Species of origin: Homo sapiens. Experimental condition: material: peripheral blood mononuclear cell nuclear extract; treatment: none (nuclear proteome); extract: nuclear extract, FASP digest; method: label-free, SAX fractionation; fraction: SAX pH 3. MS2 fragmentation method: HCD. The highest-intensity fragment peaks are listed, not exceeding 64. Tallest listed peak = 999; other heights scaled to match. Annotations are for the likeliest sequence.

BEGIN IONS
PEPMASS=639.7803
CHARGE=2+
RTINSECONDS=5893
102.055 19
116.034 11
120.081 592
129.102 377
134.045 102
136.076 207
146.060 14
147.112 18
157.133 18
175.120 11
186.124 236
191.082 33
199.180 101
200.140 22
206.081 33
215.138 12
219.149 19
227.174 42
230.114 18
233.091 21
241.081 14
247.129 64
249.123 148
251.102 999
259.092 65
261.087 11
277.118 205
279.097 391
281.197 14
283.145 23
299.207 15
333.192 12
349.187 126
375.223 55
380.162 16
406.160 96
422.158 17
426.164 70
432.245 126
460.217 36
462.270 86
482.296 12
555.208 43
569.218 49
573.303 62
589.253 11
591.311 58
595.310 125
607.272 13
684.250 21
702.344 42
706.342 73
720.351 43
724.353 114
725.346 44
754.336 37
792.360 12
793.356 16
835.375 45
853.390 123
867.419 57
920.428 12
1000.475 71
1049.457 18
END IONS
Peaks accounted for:
251.102: a(2)
120.081: immonium F
279.097: b(2)
186.124: GK internal
136.076: immonium Y
277.118: FE internal
249.123: FE-CO internal
349.187: YGK internal
432.245: y(4)
595.310: y(5)
853.390: y(7)
724.353: y(6)
134.045: y(1)
406.160: FEE internal
462.270: YGKI internal
706.342: y(6)-H2O
426.164: b(3)
259.092: EE internal
247.129: y(2)
375.223: y(3)
835.375: y(7)-H2O
555.208: b(4)
684.250: b(5)
102.055: immonium E
422.158: EEY internal
299.207: GKI internal
241.081: EE-H2O internal
116.034: y(1)-H2O
261.087: b(2)-H2O
Best hit: DYFEEYGKID
Estimated probability: 0.99
Elemental formula: C59H79N11O21; Calculated mass: 1277.5452 Da; Mass error: +0.7 ppm; Protein: Heterogeneous nuclear ribonucleoproteins A2/B1 (HNRNPA2B1, P22626); Location: 130-139; Organism: Homo sapiens; Observed mass: 1277.546 Da; Residues whose order the peaks leave open: D1-Y2